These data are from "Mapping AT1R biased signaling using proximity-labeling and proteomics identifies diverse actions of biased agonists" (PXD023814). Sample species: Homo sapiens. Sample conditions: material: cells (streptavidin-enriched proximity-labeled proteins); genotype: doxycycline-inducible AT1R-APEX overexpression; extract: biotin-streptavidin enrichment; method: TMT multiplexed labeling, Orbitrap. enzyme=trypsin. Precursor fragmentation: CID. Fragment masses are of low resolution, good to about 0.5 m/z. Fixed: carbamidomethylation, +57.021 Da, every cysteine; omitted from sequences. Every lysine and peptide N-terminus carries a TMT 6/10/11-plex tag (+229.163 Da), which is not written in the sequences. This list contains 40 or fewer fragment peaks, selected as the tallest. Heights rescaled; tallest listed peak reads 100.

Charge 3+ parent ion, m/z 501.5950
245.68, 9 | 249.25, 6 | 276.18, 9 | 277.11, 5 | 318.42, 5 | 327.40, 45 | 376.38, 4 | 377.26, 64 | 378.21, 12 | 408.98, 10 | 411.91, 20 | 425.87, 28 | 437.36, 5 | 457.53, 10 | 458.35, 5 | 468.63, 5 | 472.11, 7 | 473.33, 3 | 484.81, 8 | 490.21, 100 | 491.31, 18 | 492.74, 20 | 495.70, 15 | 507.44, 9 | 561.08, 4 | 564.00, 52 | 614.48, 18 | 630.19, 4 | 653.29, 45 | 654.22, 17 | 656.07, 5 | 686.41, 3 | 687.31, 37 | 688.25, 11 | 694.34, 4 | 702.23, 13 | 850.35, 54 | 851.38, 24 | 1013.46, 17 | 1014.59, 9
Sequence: LDN(deam)GGYYITTR
Assignment confidence: 0.95
Modified residues: deamidation on N3
Chemical formula: C64[13C]4H104N15[15N]O22
Calculated mass: 1501.7616 Da
Intensity explained: 83%
Order taken from the database: L1-G4, T10-R11
Peak annotations:
245.68, 9 <y4++> | 249.25, 6 <?> | 276.18, 9 <y2> | 277.11, 5 <?> | 318.42, 5 <?> | 327.40, 45 <y5++> | 376.38, 4 <?> | 377.26, 64 <y3> | 378.21, 12 <y3 13C> | 408.98, 10 <y6++> | 411.91, 20 <?> | 425.87, 28 <b6++> | 437.36, 5 <y7++> | 457.53, 10 <?> | 458.35, 5 <?> | 468.63, 5 <?> | 472.11, 7 <?> | 473.33, 3 <?> | 484.81, 8 <?> | 490.21, 100 <y4> | 491.31, 18 <y4 13C> | 492.74, 20 <?> | 495.70, 15 <parent-H2O+++> | 507.44, 9 <b7++> | 561.08, 4 <?> | 564.00, 52 <b8++> | 614.48, 18 <b9++> | 630.19, 4 <b4> | 653.29, 45 <y5> | 654.22, 17 <y5 13C> | 656.07, 5 <?> | 686.41, 3 <?> | 687.31, 37 <b5> | 688.25, 11 <b5 13C> | 694.34, 4 <?> | 702.23, 13 <?> | 850.35, 54 <b6> | 851.38, 24 <b6 13C> | 1013.46, 17 <b7> | 1014.59, 9 <b7 13C>